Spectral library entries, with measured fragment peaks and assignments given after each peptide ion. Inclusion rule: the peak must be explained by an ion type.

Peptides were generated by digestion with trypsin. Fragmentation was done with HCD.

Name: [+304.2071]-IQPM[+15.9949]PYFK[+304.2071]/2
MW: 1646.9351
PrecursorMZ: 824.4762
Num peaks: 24
120.0812 4 F immonium
245.0957 12 PM[+15.9949] internal
261.1229 4 PY internal
305.2144 41 cleaved tag
390.3037 47 a1
418.2987 100 b1
429.7545 3 y4 2+
451.3203 48 y1
505.2103 4 PM[+15.9949]PY internal
518.3630 15 a2
546.3575 100 b2
598.3889 32 y2
643.4096 7 b3
726.4479 18 b4-CH4SO
761.4537 8 y3
790.4443 9 b4
792.4764 58 prec-CH4SO 2+
858.5047 92 y4
941.5429 14 y5-CH4SO
986.5641 7 b6-CH4SO
1038.5950 66 y6-CH4SO
1102.5929 16 y6
1133.6334 5 b7-CH4SO
1166.6543 6 y7-CH4SO
Match confidence: 99%